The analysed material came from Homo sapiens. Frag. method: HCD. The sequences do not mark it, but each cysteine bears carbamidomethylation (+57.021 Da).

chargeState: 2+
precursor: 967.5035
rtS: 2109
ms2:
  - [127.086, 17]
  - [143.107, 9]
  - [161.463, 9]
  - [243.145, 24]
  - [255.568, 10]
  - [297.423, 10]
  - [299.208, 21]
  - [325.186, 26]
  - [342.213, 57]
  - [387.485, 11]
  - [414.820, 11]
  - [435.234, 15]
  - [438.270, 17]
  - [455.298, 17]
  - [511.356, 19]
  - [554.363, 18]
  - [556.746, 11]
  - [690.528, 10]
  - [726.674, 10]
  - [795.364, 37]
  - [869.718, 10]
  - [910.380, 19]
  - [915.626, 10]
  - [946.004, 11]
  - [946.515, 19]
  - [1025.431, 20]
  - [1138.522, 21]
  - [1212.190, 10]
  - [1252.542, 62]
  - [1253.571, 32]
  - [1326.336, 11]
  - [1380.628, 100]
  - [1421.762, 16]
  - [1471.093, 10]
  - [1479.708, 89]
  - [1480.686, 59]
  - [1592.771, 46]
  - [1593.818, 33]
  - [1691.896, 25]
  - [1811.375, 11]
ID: (+43.01)-KAVIVKNIDDGTSDRPY
ID confidence: 0.99
Mods: carbamylation on the N-terminus; Calculated monoisotopic mass: 1932.9905 Da; Intensity explained: 56%; Bonds covered: 9 of 16; Protein: Large ribosomal subunit protein eL27 (RPL27, P61353); Residues: 22-38; Neutral mass: 1932.992 Da; Order not fixed by the main ion series: K1-A2, N7-I8, G11-D14, R15-Y17
Peak labels: b2 at 243.145, b3-NH3 at 325.186, b3 at 342.213, y3 at 435.234, b4-NH3 at 438.270, b4 at 455.298, b5 at 554.363, y7 at 795.364, y8 at 910.380, y9 at 1025.431, y11 at 1252.542, y12 at 1380.628, y13 at 1479.708, y14 at 1592.771